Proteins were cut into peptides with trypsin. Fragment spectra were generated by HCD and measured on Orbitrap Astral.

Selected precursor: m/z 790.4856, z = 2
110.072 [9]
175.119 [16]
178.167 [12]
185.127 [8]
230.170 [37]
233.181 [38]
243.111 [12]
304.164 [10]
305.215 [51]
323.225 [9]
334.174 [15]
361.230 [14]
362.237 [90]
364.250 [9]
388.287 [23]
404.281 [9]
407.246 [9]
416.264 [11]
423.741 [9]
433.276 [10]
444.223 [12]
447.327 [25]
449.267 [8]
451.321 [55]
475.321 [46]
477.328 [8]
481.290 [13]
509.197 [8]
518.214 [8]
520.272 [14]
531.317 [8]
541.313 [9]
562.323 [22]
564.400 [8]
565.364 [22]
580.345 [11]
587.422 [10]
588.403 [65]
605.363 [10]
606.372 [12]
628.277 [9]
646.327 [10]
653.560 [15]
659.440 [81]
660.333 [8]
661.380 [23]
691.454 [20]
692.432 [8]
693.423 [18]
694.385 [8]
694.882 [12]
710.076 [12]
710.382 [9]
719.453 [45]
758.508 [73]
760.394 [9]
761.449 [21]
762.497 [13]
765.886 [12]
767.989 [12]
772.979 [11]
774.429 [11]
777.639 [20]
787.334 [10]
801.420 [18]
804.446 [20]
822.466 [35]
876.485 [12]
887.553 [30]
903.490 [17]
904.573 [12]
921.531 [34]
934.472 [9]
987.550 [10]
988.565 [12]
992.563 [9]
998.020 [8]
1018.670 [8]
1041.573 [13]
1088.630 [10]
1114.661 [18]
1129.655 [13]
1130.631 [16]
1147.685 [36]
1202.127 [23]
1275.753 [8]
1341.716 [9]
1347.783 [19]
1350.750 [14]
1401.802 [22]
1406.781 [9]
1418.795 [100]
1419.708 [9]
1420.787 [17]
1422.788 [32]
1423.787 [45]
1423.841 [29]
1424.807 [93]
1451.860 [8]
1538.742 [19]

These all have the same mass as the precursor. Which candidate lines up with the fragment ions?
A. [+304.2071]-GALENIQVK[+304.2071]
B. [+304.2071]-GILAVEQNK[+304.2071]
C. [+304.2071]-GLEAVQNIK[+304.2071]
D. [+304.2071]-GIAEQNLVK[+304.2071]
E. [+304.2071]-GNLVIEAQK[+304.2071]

Candidate B: [+304.2071]-GILAVEQNK[+304.2071]. The b and y ion matches total 5 for A, 13 for B, 5 for C, 4 for D and 3 for E.

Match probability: 99%
Peak assignments:
m/z 305.215: intact tag
m/z 362.237: b1
m/z 447.327: a2
m/z 451.321: y1
m/z 475.321: b2
m/z 565.364: y2
m/z 588.403: b3
m/z 659.440: b4
m/z 693.423: y3
m/z 758.508: b5
m/z 804.446: y4-H2O
m/z 822.466: y4
m/z 887.553: b6
m/z 921.531: y5
m/z 992.563: y6
m/z 1088.630: y7-NH3
m/z 1129.655: b8